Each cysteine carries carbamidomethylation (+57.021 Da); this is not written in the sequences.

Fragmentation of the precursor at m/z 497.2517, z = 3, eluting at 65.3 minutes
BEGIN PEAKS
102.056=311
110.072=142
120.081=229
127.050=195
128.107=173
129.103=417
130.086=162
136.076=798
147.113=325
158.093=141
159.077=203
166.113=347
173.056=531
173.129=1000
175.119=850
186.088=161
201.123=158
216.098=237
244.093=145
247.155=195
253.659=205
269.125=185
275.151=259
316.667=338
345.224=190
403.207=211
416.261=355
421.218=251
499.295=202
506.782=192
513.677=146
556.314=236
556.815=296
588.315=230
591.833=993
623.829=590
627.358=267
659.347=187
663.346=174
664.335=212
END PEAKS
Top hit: GDAAVRDELM(+15.99)AAVR
Probability correct: 80%
Not ruled out: something unlisted - 20%
Observed mass: 1488.733 Da
Explained peaks:
BEGIN PEAKS
102.056=311 = immonium E
110.072=142 = ?
120.081=229 = ?
127.050=195 = ?
128.107=173 = ?
129.103=417 = ?
130.086=162 = ?
136.076=798 = ?
147.113=325 = ?
158.093=141 = y1-NH3
159.077=203 = ?
166.113=347 = ?
173.056=531 = b2
173.129=1000 = ?
175.119=850 = y1
186.088=161 = ?
201.123=158 = ?
216.098=237 = a3
244.093=145 = b3
247.155=195 = ?
253.659=205 = ?
269.125=185 = ?
275.151=259 = ?
316.667=338 = ?
345.224=190 = y3
403.207=211 = ?
416.261=355 = y4
421.218=251 = ?
499.295=202 = y5-CH4SO
506.782=192 = ?
513.677=146 = ?
556.314=236 = y10-CH4SO²⁺
556.815=296 = y10-CH4SO²⁺ isotope
588.315=230 = y10²⁺
591.833=993 = y11-CH4SO²⁺
623.829=590 = y11²⁺
627.358=267 = ?
659.347=187 = y12²⁺
663.346=174 = ?
664.335=212 = ?
END PEAKS

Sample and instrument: Sampled organism(s): Homo sapiens. Peptides were generated by digestion with trypsin. Spectra from Q Exactive, fragmentation method HCD.